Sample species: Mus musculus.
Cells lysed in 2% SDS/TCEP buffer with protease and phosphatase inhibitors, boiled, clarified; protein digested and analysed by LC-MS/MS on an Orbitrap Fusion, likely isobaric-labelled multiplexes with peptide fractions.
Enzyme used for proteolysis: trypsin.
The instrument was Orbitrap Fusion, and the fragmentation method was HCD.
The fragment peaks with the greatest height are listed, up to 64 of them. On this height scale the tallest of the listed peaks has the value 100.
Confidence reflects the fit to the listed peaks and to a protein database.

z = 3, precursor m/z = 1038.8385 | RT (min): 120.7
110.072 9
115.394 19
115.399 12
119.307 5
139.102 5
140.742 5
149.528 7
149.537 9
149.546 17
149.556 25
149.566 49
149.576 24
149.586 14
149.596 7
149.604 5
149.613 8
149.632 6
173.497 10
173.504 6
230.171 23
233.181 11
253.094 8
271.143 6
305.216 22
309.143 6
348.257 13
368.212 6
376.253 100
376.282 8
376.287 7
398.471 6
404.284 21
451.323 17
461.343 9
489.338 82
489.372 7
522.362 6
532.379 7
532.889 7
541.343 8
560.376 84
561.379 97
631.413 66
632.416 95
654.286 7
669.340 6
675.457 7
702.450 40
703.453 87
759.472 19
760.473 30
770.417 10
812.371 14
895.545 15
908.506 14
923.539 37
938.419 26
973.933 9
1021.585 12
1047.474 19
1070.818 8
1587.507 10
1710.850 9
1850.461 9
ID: (tmtpro)-VHNDAQNFDYDHDAFLGAEEAK(tmtpro) [0.90]
Formula: C125[13C]14H202N32[15N]4O45 | Calculated mass: 3113.4976 Da | Mass error: -1.3 ppm | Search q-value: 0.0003 | Source protein: Calumenin (Calu, O35887) | Measured neutral mass: 3113.494 Da | Residues whose order the peaks leave open: N3-D4, A5-D11, H12-D13, G17-E20
Peak identities: 938.419 -> b13(2+); 305.216 -> whole tag; 404.284 -> b1; 1047.474 -> b15(2+); 451.323 -> y1; 908.506 -> y6; 812.371 -> b11(2+); 1021.585 -> y7; 770.417 -> b4; 973.933 -> b14(2+); 110.072 -> Imm-H; 541.343 -> b2; 376.287 -> a1; 522.362 -> y2